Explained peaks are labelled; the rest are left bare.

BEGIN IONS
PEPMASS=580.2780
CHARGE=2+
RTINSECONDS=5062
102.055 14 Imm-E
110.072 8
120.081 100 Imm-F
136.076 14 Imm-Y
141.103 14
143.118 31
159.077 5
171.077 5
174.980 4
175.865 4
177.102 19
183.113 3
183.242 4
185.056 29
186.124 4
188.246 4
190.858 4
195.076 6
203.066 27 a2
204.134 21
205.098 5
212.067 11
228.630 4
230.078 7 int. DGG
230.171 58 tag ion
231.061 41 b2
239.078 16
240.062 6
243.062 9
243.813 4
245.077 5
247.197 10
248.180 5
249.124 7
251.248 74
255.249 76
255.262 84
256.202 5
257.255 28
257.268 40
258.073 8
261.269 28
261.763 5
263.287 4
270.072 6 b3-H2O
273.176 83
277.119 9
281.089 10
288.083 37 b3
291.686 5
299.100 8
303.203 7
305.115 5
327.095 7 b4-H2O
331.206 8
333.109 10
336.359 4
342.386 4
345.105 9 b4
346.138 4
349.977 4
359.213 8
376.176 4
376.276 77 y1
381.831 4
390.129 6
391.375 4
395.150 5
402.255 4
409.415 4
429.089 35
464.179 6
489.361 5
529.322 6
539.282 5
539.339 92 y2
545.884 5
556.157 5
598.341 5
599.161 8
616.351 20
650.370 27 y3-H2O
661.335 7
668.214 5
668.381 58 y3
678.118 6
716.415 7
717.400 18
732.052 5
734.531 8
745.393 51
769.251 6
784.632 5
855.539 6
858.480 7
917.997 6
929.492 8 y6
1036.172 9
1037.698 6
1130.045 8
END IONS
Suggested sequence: DDGGFEYK[TMT6plex]
How sure: firm, 99%
Elemental formula: C49[13C]4H75N10[15N]O18; Error: +1.6 ppm; Matched intensity: 35%; Cleavages seen: 6 of 7; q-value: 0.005; Residues whose order the peaks leave open: none

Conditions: The origin of the sample is Cyprinodon variegatus. Sample conditions: run type: fraction series; material: liver; sex: male; TMT mix: 5 ethinyl estradiol 100 ng/L pools and 5 solvent control (DMSO) pools; time: 7 days exposure. Proteins were proteolysed with trypsin. These spectra were measured on LTQ Orbitrap Elite.